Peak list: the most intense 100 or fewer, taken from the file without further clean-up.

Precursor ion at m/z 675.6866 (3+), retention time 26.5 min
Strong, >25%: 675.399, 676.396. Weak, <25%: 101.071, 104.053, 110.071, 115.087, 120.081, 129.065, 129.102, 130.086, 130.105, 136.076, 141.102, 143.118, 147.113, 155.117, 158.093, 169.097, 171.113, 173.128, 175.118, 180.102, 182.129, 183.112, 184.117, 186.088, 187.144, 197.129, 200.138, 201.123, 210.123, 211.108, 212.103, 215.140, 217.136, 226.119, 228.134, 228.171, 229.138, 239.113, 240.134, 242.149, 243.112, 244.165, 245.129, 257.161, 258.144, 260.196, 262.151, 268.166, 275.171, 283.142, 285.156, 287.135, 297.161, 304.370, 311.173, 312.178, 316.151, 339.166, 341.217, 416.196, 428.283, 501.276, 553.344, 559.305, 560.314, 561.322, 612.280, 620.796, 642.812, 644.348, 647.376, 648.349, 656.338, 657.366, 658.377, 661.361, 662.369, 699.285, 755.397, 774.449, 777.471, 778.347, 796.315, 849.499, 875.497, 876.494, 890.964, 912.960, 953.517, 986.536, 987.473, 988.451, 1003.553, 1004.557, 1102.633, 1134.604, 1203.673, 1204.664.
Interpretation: QVQNNTHTVQTLTGQISR, 99%
Elemental formula: C83H141N29O30
Error: -1.0 ppm
Matched intensity: 41%
Cleavages seen: 10 of 17
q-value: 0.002
Protein match: Uncharacterized protein (PCOR1329_LOCUS70428, A0ABN9WTP4)
Position in protein: 17-34
Peak identities:
mz,ion
101.07,a1
110.07,immonium H
158.09,y1-NH3
173.13,int TV-CO
175.12,y1
183.11,int TV-H2O
184.12,int TV-H2O iso1
186.09,int GQ
187.14,int TL-CO
197.13,int TL-H2O
200.14,a2
201.12,int TV
210.12,b2-H2O
211.11,b2-NH3
215.14,int TL
228.13,b2
229.14,b2 iso1
239.11,int TH
242.15,int QI
245.13,y2-NH3
262.15,y2
287.14,int TGQ
339.17,b3-NH3
560.31,y5
561.32,y5 iso1
661.36,y6
662.37,y6 iso1
774.45,y7
875.50,y8
876.49,y8 iso1
890.96,y16-NH3²⁺
986.54,y9-NH3
1003.55,y9
1004.56,y9 iso1
1102.63,y10
1203.67,y11

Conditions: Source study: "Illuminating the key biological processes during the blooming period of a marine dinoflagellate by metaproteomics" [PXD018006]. Species: Prorocentrum donghaiense. Conditions of this sample: material: cells (field phytoplankton); setting: coastal sea, dinoflagellate bloom area; extract: tryptic peptides, high-pH reversed-phase fraction. Digestion enzyme: trypsin. Instrument and fragmentation method: Q Exactive HF, HCD.